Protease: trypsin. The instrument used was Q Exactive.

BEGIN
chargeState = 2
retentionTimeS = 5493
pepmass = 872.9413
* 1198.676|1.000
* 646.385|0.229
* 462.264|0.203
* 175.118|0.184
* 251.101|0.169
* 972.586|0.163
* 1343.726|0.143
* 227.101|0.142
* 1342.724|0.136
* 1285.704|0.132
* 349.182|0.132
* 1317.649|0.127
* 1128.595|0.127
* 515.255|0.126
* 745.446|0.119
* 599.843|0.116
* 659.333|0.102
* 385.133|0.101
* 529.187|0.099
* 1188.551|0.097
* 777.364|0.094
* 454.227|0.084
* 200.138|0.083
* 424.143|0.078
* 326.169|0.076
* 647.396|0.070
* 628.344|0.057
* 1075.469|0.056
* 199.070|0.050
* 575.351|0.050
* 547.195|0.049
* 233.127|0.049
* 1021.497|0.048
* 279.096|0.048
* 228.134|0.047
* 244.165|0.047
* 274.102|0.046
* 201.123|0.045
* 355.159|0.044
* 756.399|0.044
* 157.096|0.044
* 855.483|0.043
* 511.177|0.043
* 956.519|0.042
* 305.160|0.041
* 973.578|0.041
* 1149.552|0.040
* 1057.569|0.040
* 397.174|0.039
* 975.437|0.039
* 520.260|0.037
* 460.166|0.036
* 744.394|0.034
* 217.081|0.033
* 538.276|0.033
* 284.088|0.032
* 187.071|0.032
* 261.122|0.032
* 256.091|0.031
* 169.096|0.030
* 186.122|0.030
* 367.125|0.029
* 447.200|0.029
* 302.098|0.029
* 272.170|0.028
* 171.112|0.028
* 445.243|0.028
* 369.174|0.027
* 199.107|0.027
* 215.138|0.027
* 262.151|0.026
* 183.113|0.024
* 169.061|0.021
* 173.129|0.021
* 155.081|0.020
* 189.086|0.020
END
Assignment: EGDTGSPEVQVAILSSR [firm]
Mods: none; Calculated mass: 1743.8639 Da; Mass error: +2.4 ppm; Explained intensity: 63%; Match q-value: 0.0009; Neutral mass: 1743.868 Da
Fragment matches:
mz,ion
169.061,b2-18
171.112,int VA
173.129,int LS-28
175.118,y1
183.113,int LS-18
187.071,b2
189.086,int DT-28
199.070,int DT-18
199.107,int PE-28
200.138,int VQ-28
201.123,int LS
217.081,int DT
227.101,int PE
228.134,int VQ
262.151,y2
274.102,a3
284.088,b3-18
302.098,b3
326.169,int PEV
349.182,y3
385.133,b4-18
445.243,y4-17
454.227,int PEVQ
460.166,b5
462.264,y4
529.187,b6-18
547.195,b6
575.351,y5
599.843,y11^2
646.385,y6
745.446,y7
972.586,y9
1198.676,y11
1285.704,y12
1342.724,y13
1343.726,y13 iso1